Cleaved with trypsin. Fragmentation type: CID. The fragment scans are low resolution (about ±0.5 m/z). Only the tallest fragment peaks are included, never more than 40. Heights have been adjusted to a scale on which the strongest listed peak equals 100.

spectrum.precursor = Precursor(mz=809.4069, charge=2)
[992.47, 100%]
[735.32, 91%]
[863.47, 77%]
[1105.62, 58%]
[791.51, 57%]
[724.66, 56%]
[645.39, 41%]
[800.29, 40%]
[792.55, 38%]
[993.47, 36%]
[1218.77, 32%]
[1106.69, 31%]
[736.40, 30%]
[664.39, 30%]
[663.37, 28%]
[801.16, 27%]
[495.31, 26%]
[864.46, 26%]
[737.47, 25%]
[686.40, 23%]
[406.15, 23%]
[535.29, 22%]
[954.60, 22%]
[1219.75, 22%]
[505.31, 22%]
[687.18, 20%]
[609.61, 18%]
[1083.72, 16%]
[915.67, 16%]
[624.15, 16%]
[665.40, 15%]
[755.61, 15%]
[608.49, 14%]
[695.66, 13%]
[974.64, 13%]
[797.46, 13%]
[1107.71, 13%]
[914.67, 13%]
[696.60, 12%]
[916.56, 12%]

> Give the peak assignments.
992.47	y8
735.32	y6
863.47	y7
1105.62	y9
724.66	y13(2+)
645.39	y11(2+)
800.29	p-H2O(2+)
993.47	y8 isotope
1218.77	y10
1106.69	y9 isotope
736.40	y6 isotope
664.39	y5
495.31	b6-H2O
864.46	y7 isotope
406.15	y3
535.29	y4
954.60	b10
1219.75	y10 isotope
1083.72	b11
665.40	y5 isotope
755.61	b8
608.49	b7-H2O

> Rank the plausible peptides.
GIGTALLEKAEEAC(+57.02)R (prob. 90%)

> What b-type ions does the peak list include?
b8, b10 and b11.